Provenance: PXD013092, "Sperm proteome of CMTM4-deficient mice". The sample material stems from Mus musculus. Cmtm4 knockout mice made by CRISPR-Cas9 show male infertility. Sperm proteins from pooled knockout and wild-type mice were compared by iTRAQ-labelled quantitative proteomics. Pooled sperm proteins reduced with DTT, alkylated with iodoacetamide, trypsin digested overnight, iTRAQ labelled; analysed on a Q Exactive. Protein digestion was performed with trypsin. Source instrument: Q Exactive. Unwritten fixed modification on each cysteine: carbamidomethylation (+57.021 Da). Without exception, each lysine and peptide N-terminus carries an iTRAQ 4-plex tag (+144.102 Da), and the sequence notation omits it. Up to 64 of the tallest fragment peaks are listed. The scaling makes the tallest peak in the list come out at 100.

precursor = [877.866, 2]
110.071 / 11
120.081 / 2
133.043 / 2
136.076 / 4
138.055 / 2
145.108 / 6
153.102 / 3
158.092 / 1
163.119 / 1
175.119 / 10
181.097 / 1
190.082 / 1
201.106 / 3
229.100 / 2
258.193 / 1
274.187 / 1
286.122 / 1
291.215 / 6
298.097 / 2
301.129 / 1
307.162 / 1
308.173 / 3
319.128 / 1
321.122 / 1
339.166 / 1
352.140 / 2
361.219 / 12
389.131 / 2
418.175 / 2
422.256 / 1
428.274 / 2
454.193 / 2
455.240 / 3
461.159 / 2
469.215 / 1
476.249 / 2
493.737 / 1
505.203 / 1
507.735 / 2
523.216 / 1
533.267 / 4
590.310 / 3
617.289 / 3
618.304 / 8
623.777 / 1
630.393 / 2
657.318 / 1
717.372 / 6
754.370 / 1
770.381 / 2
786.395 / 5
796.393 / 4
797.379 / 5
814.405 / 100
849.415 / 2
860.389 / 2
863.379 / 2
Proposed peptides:
#1 YFYVCHYCPMGN (confidence 85%)
#2 anything else (confidence 15%)
Formula: C77[13C]3H107N18[15N]O20S3 | Matched intensity: 21% | Cleavages seen: 8 of 11 | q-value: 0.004 | Source protein: Cysteine-rich secretory protein 2 (Crisp2, P16563) | Location: 163-174 | Species: Mus musculus | Order taken from the database: C5-H6, Y7-C8, G11-N12
Matched peaks: 110.071 [H immonium] | 120.081 [F immonium] | 133.043 [C(cam) immonium] | 136.076 [Y immonium] | 145.108 [tag ion] | 190.082 [y2] | 308.173 [b1] | 321.122 [y3] | 418.175 [y4] | 455.240 [b2] | 507.735 [b6^2] | 590.310 [a3] | 618.304 [b3] | 717.372 [b4]